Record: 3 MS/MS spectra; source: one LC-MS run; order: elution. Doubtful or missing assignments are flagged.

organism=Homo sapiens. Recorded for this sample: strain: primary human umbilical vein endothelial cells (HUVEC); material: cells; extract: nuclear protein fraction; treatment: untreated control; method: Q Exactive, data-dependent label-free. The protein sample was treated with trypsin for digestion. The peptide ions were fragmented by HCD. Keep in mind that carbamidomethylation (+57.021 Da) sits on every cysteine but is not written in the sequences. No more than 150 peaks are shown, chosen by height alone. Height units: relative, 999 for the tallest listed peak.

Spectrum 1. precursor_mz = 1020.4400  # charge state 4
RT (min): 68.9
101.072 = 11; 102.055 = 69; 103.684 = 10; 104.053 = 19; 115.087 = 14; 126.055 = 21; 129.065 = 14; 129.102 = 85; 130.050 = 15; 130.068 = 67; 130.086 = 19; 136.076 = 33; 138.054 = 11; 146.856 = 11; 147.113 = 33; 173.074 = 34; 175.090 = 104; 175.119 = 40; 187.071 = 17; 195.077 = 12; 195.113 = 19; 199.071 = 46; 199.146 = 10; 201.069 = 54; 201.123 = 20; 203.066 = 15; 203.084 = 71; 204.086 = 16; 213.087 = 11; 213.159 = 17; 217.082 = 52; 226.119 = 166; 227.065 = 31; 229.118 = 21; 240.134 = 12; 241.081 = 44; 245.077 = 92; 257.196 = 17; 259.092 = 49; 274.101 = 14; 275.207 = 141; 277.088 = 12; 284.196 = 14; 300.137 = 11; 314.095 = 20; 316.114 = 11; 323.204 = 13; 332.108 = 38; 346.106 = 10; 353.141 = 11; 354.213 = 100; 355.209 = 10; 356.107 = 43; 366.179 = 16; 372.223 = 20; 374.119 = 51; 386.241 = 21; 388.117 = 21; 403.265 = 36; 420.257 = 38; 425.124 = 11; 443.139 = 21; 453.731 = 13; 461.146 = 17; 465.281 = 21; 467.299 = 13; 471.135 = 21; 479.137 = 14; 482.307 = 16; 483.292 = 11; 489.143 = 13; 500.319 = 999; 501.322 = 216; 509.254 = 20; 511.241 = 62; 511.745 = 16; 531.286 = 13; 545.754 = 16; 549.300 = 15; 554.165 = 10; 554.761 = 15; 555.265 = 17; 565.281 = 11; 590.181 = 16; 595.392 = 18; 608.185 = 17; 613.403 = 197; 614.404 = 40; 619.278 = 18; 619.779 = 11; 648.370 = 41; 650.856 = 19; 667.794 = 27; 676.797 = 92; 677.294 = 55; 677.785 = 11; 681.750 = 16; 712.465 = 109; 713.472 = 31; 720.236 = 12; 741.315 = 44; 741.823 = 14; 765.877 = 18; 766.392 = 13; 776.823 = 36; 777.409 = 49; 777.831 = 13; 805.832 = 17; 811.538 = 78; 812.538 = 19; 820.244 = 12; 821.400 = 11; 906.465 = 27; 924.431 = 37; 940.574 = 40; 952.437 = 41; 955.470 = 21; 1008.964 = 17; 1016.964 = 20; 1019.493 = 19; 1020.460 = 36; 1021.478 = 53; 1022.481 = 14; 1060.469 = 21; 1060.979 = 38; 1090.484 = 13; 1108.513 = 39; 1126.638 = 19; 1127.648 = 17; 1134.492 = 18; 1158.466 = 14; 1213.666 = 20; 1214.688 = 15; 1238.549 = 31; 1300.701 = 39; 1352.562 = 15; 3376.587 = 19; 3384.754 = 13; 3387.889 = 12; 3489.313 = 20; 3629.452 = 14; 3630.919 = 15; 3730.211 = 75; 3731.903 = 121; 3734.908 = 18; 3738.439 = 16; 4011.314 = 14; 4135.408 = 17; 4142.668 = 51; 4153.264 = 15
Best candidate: MAPPPKEVEEDSEDEEM[+15.9949]SEDEEDDSSGEEVVIPQKK [probable]
Precursor mass error: +2.6 ppm | Intensity explained: 66% | Protein match: Nucleolin (NCL, P19338) | Taxon: Homo sapiens
Annotation:
* 147.11 = y1
* 275.21 = y2
* 403.27 = y3
* 500.32 = y4
* 613.40 = y5
* 712.47 = y6
* 811.54 = y7
* 940.57 = y8
* 1126.64 = y10
* 1213.67 = y11
* 1300.70 = y12
* 650.86 = y12^2
* 765.88 = y14^2
* 952.44 = y17^2
* 1016.96 = y18^2
* 1060.47 = y19^2
* 203.08 = b2
* 300.14 = b3
* 1108.51 = b10
* 554.76 = b10^2
* 129.10 = y1-18
* 130.09 = y1-17
* 257.20 = y2-18
* 386.24 = y3-17
* 482.31 = y4-18
* 483.29 = y4-17
* 821.40 = y15-18^2
* 545.75 = b10-18^2
* 175.09 = a2
* 187.07 = int GE
* 195.11 = int PP
* 199.07 = int SE-18
* 201.12 = int EV-28
* 203.07 = int DS
* 213.16 = int VI
* 217.08 = int SE
* 226.12 = int PQ
* 227.07 = int ED-18
* 229.12 = int EV
* 241.08 = int EE-18
* 245.08 = int ED
* 259.09 = int EE
* 274.10 = int SGE
* 314.10 = int EDS-18
* 316.11 = int GEE
* 323.20 = int PPK
* 332.11 = int EDS
* 354.21 = int PQK
* 356.11 = int EED-18
* 374.12 = int EED
* 420.26 = int PPPK
* 461.15 = int EEDS
* 489.14 = int DEED
* 549.30 = int PPPKE
* 648.37 = int PPPKEV
* 101.07 = immonium Q
* 102.06 = immonium E
* 104.05 = immonium M
* 204.09 = b2 iso1
* 501.32 = y4 iso1
* 555.27 = b10^2 iso1
* 614.40 = y5 iso1
* 713.47 = y6 iso1
* 812.54 = y7 iso1
* 1060.98 = y19^2 iso1
* 1127.65 = y10 iso1

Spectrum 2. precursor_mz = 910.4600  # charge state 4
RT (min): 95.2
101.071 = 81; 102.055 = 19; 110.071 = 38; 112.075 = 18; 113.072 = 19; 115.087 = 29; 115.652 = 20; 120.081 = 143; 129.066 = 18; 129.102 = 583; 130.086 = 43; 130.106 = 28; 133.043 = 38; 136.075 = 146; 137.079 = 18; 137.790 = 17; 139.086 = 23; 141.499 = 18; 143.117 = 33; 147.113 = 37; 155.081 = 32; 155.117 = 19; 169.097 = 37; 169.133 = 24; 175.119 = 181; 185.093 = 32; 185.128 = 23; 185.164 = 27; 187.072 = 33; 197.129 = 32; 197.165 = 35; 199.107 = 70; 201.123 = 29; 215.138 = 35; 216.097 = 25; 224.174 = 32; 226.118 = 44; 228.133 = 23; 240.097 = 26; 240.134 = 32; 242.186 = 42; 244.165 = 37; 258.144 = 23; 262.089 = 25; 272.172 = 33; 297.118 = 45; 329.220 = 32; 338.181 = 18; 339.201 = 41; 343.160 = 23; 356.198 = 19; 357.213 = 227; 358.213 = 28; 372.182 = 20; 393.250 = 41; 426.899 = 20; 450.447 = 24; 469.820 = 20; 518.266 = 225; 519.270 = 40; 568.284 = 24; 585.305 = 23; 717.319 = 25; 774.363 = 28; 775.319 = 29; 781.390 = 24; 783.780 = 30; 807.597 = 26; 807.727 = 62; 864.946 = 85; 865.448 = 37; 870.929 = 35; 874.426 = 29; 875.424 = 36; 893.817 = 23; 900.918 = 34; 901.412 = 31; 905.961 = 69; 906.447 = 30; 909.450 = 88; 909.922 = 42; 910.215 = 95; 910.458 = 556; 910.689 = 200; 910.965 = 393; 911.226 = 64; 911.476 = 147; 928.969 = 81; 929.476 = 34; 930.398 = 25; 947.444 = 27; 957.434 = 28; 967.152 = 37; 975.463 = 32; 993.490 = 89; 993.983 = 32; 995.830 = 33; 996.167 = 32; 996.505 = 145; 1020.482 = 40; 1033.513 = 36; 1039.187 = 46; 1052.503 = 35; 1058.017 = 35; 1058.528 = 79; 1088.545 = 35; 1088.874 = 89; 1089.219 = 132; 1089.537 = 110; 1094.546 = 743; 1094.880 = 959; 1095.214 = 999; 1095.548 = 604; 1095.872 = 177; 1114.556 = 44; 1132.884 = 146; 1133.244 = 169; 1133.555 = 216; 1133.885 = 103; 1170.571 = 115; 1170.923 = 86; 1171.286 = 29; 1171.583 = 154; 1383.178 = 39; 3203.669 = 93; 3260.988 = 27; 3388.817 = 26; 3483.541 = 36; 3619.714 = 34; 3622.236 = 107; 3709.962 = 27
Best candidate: KLDPAQ[+0.9840]SASRENLLEEQGSIALRQEQIDNQTR [possible]; or KLDPAQSASREN[+0.9840]LLEEQGSIALRQEQIDNQTR [possible]; or KLDPAQSASRENLLEEQGSIALRQEQIDNQTR via the M+1 peak [unlikely]
Protein match: Spectrin alpha chain, non-erythrocytic 1 (SPTAN1, Q13813) | Taxon: Homo sapiens
Annotation for the first candidate:
* 175.12 = y1
* 518.27 = y4
* 874.43 = y7
* 864.95 = y15^2
* 928.97 = y16^2
* 993.49 = y17^2
* 1058.02 = y18^2
* 1114.56 = y19^2
* 995.83 = y26^3
* 1133.24 = y30^3
* 1170.92 = y31^3
* 242.19 = b2
* 357.21 = b3
* 1383.18 = b25^2
* 224.17 = b2-18
* 339.20 = b3-18
* 947.44 = b17-17^2
* 975.46 = b18-18^2
* 329.22 = a3
* 905.96 = prec-18^4
* 910.46 = prec^4
* 240.13 = int GSI-18
* 258.14 = int GSI
* 343.16 = int IDN
* 101.07 = immonium Q
* 102.06 = immonium E
* 358.21 = b3 iso1
* 519.27 = y4 iso1
* 865.45 = y15^2 iso1
* 929.48 = y16^2 iso1
* 993.98 = y17^2 iso1
* 996.17 = y26^3 iso1
* 1058.53 = y18^2 iso1

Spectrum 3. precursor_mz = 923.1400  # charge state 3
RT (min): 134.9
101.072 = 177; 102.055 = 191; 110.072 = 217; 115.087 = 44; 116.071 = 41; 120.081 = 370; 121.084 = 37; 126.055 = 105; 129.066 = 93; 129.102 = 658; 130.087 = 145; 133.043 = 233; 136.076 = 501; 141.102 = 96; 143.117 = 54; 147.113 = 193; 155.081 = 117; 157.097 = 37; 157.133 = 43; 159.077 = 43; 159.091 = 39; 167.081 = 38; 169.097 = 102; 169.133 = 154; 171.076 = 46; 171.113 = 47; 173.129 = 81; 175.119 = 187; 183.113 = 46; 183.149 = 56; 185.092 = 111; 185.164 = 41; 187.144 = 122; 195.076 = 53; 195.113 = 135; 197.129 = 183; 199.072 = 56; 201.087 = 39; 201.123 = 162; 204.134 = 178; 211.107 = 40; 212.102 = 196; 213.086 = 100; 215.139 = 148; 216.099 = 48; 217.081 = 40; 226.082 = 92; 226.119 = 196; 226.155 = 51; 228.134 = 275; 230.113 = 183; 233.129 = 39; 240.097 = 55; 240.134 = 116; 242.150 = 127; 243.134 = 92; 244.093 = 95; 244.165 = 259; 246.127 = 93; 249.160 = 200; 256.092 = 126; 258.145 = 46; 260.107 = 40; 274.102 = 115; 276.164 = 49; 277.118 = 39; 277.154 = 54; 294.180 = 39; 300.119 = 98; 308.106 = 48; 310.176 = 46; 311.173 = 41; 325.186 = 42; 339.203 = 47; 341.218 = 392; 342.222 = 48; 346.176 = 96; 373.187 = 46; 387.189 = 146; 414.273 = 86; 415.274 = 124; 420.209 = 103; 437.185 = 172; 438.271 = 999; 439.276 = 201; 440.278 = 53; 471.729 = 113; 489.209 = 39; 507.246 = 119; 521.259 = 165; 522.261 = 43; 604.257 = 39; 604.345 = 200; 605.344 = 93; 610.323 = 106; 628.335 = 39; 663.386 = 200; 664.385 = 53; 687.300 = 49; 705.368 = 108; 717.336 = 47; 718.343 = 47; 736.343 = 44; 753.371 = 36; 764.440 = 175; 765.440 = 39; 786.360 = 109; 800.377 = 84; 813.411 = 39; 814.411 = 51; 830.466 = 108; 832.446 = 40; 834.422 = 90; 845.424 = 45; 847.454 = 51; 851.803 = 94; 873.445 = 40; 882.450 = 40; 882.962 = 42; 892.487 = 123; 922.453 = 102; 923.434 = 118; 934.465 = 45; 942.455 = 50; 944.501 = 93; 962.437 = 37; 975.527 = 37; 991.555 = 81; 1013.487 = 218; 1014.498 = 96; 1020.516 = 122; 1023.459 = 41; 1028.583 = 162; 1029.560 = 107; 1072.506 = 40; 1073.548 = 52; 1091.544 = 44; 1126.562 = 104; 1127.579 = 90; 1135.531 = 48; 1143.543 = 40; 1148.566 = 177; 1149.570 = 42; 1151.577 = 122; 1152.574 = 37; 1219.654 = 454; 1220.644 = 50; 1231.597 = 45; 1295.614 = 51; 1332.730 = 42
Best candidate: VQVKDDQEAILTQ[+0.9840]FCVQTPQPPPK [possible]; or VQVKDDQEAILTQFCVQTPQPPPK via the M+1 peak [possible]
Deamidation and a 13C precursor both add about 1 Da.
Protein match: SH3 domain-binding protein 4 (SH3BP4, Q9P0V3) | Taxon: Homo sapiens
Annotation for the first candidate:
* 147.11 = y1
* 244.17 = y2
* 341.22 = y3
* 171.11 = y3^2
* 438.27 = y4
* 663.39 = y6
* 892.49 = y8
* 991.56 = y9
* 1151.58 = y10
* 228.13 = b2
* 813.41 = b7
* 942.46 = b8
* 471.73 = b8^2
* 1013.49 = b9
* 507.25 = b9^2
* 1126.56 = b10
* 129.10 = y1-18
* 130.09 = y1-17
* 226.16 = y2-18
* 211.11 = b2-17
* 310.18 = b3-17
* 277.15 = b5-17^2
* 489.21 = int CVQT
* 101.07 = immonium Q
* 102.06 = immonium E
* 120.08 = immonium F
* 133.04 = immonium C(cam)
* 121.08 = immonium F iso1
* 342.22 = y3 iso1
* 439.28 = y4 iso1
* 440.28 = y4 iso2
* 664.39 = y6 iso1
* 1014.50 = b9 iso1
* 1152.57 = y10 iso1